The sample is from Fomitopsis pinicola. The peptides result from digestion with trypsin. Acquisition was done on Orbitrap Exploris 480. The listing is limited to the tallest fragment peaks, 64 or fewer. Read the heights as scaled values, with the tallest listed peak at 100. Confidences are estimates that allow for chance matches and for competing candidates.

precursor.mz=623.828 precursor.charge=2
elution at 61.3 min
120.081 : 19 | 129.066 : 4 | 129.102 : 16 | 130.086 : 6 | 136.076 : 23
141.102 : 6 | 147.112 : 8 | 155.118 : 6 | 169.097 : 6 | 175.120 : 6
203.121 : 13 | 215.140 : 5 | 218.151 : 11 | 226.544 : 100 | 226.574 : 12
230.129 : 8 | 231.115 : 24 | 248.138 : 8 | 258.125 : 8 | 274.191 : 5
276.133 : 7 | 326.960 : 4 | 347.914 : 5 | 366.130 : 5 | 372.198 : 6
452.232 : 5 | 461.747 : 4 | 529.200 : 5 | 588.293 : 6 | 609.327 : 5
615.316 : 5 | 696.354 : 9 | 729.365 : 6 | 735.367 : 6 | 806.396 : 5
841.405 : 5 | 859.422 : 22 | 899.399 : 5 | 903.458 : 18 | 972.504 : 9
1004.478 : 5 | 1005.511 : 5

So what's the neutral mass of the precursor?
It is 1245.641 Da, since (m/z − 1.00728) × 2 gives that value.

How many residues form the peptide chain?
12 residues in total.

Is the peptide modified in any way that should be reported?
No, there is none to report.

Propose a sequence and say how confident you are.
VMLPAFGSPEAK - 99%

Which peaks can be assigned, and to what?
120.081: imm. F, 129.102: y1-18, 130.086: y1-17, 147.112: y1, 203.121: a2, 218.151: y2, 231.115: b2, 452.232: y9^2+, 588.293: y6, 615.316: parent-17^2+, 735.367: y7, 806.396: y8, 903.458: y9
Probable co-eluting peptide: QFIYSYDLAK [z=2] - 276.133: b2, 609.327: y5, 696.354: y6, 859.422: y7, 972.504: y8